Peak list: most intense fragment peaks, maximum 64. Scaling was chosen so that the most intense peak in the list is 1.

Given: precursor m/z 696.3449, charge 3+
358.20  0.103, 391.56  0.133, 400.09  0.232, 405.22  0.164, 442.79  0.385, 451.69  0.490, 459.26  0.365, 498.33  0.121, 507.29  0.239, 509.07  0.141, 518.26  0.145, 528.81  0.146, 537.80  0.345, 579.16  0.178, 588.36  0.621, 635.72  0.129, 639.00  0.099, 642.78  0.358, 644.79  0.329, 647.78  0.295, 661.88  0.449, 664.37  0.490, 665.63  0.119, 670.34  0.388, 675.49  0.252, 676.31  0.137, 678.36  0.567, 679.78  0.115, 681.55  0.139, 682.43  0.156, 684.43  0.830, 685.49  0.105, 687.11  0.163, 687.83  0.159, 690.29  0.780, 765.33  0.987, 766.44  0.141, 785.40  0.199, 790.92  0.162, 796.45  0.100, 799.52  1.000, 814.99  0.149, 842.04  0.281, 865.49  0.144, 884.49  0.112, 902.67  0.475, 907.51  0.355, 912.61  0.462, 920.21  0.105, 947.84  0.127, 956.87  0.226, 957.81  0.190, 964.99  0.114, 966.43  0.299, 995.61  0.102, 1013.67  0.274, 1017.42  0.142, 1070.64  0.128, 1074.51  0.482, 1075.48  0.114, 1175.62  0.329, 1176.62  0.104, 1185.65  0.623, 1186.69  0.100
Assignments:
y3 +MVR: 405.22
y4 +I: 518.26
y5 +C[Carbamidomethyl]: 678.36
y6 +S: 765.33
y7 +H: 902.67
y8 +D: 1017.42
y9 +G: 1074.51
y9^2+: 537.80
y10 +T: 1175.62
y10^2+: 588.36
y11^2+ +L: 644.79
y14^2+ +PNE: 814.99
y15^2+ +T: 865.49
b1 +[TMT6plex]-Q: 358.20
b2 +T: 459.26
b4 +PN: 670.34
b5 +E: 799.52
b6 +L: 912.61
b7 +T: 1013.67
b8 +G: 1070.64
b9 +D: 1185.65
b10^2+ +H: 661.88
b12^2+ +SC[Carbamidomethyl]: 785.40
b13^2+ +I: 842.04
b14^2+ +M: 907.51
b15^2+ +V: 956.87
b7-18: 995.61
y7-18 or a6: 884.49
y9 isotope: 1075.48
y10 isotope: 1176.62
b9 isotope: 1186.69
Suggested sequence: [TMT6plex]-QTPNELTGDHSC[Carbamidomethyl]IMVR
How sure: almost certain
Runners-up: none
Elemental formula: C83[13C]4H144N25[15N]O29S2
Precursor mass error: -0.5 ppm
Cleavages seen: 14 of 15
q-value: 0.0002
Taxon: Paratrimastix pyriformis
Measured neutral mass: 2086.013 Da

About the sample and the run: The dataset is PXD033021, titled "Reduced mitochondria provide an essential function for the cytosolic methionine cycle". The sample under study is from Paratrimastix pyriformis. Experimental condition: material: cells; tmt channels: differential centrifugation subcellular fractions (LOPIT). Protease for the digest: trypsin. Acquisition: CID on Orbitrap Fusion. MS2 resolution: low (0.5 m/z tolerance).